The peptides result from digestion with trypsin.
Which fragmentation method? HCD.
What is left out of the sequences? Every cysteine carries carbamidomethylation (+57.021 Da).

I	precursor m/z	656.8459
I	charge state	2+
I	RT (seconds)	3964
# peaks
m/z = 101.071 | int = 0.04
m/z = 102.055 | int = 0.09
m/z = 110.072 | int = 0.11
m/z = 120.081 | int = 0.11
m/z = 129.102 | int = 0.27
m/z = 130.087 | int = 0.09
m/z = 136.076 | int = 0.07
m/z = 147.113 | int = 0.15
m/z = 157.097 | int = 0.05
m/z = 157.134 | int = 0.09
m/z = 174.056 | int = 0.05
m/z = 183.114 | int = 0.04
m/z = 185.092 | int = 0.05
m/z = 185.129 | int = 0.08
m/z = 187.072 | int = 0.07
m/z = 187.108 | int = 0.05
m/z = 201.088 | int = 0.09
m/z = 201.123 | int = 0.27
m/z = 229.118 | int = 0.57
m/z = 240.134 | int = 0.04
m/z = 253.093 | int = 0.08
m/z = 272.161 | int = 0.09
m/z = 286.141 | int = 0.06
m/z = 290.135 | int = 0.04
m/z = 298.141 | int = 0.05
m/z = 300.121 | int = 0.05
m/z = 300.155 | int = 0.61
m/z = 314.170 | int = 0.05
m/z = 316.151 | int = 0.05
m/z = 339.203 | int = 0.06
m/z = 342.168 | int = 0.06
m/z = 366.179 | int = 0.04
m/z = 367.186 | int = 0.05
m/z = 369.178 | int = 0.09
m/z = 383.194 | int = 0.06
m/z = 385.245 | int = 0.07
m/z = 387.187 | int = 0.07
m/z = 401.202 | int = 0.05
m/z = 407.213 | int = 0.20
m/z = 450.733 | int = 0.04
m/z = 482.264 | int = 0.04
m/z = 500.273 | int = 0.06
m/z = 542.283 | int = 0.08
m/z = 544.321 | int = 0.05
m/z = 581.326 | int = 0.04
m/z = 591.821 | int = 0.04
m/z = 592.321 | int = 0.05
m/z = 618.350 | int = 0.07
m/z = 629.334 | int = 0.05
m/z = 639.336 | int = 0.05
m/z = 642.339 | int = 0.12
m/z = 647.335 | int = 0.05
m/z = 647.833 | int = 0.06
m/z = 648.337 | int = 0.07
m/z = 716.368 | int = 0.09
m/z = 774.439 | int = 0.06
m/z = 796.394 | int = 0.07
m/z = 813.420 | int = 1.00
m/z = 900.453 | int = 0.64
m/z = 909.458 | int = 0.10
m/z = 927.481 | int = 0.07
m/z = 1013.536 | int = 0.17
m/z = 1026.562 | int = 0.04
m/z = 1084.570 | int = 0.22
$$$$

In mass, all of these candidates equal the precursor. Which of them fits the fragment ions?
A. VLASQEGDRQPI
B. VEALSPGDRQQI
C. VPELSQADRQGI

Answer: B
Matched ions (b and y): 0 for A, 11 for B and 0 for C.

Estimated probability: 99%
What each peak is: {"101.071": "Q immonium", "102.055": "E immonium", "157.097": "internal SP-CO", "157.134": "internal AL-CO", "185.092": "internal SP", "185.129": "internal AL", "201.088": "internal EA", "201.123": "a2", "229.118": "b2", "272.161": "a3", "300.155": "b3", "314.170": "internal EAL", "401.202": "internal EALS", "407.213": "y7(2+)", "450.733": "y8(2+)", "482.264": "b5-H2O", "500.273": "b5", "544.321": "y4", "648.337": "prec-NH3(2+)", "716.368": "y6", "796.394": "y7-NH3", "813.420": "y7", "900.453": "y8", "1013.536": "y9", "1084.570": "y10"}